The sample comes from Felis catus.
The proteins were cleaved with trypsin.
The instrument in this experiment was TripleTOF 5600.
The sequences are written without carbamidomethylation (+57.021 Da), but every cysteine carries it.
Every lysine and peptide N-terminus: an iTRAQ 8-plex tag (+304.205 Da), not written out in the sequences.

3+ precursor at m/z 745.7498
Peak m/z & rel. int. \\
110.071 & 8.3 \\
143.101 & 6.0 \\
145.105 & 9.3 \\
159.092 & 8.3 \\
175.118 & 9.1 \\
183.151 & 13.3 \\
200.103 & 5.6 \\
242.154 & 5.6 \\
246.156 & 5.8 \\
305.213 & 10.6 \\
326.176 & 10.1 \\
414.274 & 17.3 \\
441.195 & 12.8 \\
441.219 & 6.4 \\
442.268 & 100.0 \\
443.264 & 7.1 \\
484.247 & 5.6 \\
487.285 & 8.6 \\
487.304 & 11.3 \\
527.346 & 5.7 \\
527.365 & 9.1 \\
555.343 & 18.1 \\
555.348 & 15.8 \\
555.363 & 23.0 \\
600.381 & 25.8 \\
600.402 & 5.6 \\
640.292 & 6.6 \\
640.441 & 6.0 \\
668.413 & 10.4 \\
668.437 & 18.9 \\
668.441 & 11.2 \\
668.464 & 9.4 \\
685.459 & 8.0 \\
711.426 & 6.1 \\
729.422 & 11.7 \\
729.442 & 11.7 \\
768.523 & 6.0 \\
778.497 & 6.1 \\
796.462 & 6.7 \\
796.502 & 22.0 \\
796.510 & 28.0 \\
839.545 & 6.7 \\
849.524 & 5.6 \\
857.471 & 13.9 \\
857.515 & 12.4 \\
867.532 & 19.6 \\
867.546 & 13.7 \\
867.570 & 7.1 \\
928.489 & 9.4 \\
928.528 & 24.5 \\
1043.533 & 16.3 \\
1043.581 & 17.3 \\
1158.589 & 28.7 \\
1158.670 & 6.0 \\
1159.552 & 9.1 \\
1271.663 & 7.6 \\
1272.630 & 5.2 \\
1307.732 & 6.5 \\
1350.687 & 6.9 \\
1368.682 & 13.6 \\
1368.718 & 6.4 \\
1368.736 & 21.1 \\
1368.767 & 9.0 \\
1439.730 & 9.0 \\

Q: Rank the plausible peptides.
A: HLLQAPLDDAQEILQAR (confidence 99%)

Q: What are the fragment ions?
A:
ion	m/z
y1 +R	175.12
y2 +A	246.16
y4 +LQ	487.30
y5 +I	600.38
y6 +E	729.42
y7 +Q	857.47
y8 +A	928.53
y9 +D	1043.53
y10 +D	1158.59
y11 +L	1271.66
y12 +P	1368.72
y13 +A	1439.73
b1 +H	442.27
b2 +L	555.36
b3 +L	668.44
b4 +Q	796.50
b5 +A	867.53
b9	1307.73
y6-H2O	711.43
y12-H2O	1350.69
b4-H2O	778.50
b5-H2O	849.52
a1	414.27
a2	527.37
a3	640.44
a5	839.55
internal QA	200.10
internal PLDD	441.20
internal PLDDAQ	640.29
imm H	110.07
tag ion	305.21

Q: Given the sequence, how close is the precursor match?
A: The calculated m/z is 745.7515, so the error is -2.2 ppm.

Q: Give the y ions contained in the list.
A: y1, y2, y4, y5, y6, y7, y8, y9, y10, y11, y12 and y13.

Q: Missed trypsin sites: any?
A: Missed cleavages: none.